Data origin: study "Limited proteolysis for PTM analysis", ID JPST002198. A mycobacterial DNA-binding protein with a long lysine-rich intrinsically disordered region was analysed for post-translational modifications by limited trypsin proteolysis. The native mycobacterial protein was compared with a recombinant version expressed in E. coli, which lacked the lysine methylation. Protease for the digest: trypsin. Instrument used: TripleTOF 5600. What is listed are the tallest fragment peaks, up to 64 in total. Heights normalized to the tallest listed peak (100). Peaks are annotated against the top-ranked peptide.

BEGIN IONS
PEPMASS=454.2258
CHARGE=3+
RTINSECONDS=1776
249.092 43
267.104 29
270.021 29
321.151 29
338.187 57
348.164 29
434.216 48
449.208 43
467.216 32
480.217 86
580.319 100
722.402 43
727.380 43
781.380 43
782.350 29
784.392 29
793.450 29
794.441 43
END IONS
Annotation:
mz,ion
249.092,b2-H2O
267.104,b2
321.151,y2-NH3
338.187,y2
348.164,b3-H2O
449.208,y3-H2O
467.216,y3
480.217,b4
580.319,y4
727.380,y5
784.392,y6
Putative peptide: EHVNPGFLEYR, probability 99%
Elemental formula: C62H89N17O18
Monoisotopic mass: 1359.6571 Da
Explained intensity: 66%
Backbone bonds with an ion: 7 of 10
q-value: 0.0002
Protein: Putrescine aminotransferase (patA, Q8XAN1)
Location: 44-54
Protein's organism: Escherichia coli
Measured neutral mass: 1359.656 Da
Stretches of unproven order: E1-H2, V3-N4, Y10-R11